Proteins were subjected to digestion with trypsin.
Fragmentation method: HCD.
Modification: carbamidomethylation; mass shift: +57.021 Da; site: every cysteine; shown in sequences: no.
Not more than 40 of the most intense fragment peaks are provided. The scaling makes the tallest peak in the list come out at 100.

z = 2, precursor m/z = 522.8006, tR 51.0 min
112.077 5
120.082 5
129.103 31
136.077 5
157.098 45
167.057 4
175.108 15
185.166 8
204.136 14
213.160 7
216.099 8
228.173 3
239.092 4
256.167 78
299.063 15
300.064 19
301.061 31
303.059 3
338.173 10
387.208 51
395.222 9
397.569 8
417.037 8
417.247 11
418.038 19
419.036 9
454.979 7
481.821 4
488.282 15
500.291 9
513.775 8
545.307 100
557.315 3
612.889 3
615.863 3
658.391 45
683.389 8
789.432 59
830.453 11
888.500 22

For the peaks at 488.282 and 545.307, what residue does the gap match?
For a gap of 57.025, the match is glycine (G), with residue mass 57.021.

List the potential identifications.
(+43.01)-LVMLGAGGVGK
Chance of being right: 0.99

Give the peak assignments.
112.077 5 ?
120.082 5 ?
129.103 31 a1
136.077 5 ?
157.098 45 b1
167.057 4 ?
175.108 15 ?
185.166 8 ?
204.136 14 y2
213.160 7 ?
216.099 8 ?
228.173 3 a2
239.092 4 ?
256.167 78 b2
299.063 15 ?
300.064 19 ?
301.061 31 ?
303.059 3 ?
338.173 10 ?
387.208 51 b3
395.222 9 y9++
397.569 8 ?
417.037 8 ?
417.247 11 y5
418.038 19 ?
419.036 9 ?
454.979 7 ?
481.821 4 ?
488.282 15 y6
500.291 9 b4
513.775 8 ?
545.307 100 y7
557.315 3 b5
612.889 3 ?
615.863 3 ?
658.391 45 y8
683.389 8 ?
789.432 59 y9
830.453 11 ?
888.500 22 y10

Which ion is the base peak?
Peak m/z 545.307 -> y7: the last 7 residues (GAGGVGK), charge 1+.